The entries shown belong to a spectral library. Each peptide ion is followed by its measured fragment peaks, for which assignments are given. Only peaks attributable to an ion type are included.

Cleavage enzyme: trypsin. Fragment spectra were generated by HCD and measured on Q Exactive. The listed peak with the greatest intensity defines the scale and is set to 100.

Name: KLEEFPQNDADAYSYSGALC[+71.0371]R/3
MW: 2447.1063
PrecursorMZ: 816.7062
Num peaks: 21
175.118 58 y(1)
332.138 26 y(2)-NH3
340.160 15 internal-PQN
349.166 37 y(2)
371.228 11 b(3)
379.159 53 internal-YSGA
455.185 34 internal-PQND
462.246 18 y(3)
533.284 18 y(4)
590.306 63 y(5)
629.326 19 b(5)-H2O
641.248 28 internal-PQNDAD
647.337 49 b(5)
677.339 97 y(6)
693.302 53 y(18)(3+)
840.402 62 y(7)
872.455 11 b(7)
927.431 100 y(8)
966.414 54 y(17)-NH3(2+)
1090.501 39 y(9)
1161.534 15 y(10)
Estimated probability: 0.90